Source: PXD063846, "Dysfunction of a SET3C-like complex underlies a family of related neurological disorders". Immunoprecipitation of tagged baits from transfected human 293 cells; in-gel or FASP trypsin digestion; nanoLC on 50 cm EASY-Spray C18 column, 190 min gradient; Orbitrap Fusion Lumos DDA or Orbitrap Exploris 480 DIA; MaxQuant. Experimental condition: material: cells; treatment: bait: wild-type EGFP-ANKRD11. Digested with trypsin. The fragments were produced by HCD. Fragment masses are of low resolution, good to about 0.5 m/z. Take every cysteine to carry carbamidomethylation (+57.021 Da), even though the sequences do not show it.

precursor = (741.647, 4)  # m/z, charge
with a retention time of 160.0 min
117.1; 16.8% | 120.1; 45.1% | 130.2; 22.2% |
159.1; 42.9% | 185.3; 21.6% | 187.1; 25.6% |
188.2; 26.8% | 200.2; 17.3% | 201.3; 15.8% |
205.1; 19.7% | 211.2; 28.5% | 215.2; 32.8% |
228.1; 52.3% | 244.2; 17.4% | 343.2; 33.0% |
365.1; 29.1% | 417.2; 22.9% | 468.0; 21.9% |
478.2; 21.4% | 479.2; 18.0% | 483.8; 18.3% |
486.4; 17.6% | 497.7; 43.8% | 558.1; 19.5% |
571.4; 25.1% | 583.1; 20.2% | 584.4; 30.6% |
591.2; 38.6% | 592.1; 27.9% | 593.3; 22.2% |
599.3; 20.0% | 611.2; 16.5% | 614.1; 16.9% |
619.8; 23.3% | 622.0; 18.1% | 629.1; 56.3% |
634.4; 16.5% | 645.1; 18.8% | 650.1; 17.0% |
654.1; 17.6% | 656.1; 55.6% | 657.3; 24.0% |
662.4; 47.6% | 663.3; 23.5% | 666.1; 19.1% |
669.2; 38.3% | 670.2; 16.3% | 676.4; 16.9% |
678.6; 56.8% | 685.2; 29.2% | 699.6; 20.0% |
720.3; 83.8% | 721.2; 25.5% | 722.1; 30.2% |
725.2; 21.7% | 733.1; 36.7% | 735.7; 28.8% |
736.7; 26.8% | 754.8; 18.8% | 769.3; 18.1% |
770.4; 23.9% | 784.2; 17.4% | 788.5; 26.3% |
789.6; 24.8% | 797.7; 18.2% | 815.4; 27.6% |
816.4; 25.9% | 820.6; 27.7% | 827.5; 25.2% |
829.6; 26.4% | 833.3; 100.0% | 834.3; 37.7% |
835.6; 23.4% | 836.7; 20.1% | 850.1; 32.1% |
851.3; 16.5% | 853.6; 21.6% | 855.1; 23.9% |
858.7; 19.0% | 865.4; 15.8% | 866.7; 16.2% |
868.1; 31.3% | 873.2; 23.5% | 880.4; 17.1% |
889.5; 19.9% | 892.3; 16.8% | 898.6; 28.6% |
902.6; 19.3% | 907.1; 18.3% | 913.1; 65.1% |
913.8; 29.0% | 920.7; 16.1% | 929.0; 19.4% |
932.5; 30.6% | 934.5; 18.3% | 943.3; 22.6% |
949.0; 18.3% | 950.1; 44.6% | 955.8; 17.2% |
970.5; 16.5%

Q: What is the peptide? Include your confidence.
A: VQDIEQLKDVKECLWFVLEILM[Oxidation]AK
Certainty: near certain, 99%

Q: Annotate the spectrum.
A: 365.1 (y3+), 478.2 (y4+), 591.2 (y5+), 720.3 (y6+), 833.3 (y7+), 932.5 (y8+), 898.6 (y14++), 913.1 (y22+++), 228.1 (b2+), 343.2 (b3+), 850.1 (b14++), 629.1 (b15+++), 200.2 (a2+ or y2-H2O+), 120.1 (Imm-F), 159.1 (Imm-W), 721.2 (y6+ isotope), 834.3 (y7+ isotope)

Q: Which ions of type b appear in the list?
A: b2, b3, b14 and b15.

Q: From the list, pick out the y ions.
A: y3, y4, y5, y6, y7, y8, y14 and y22.

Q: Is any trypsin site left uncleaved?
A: Missed after K8 and K11; count 2.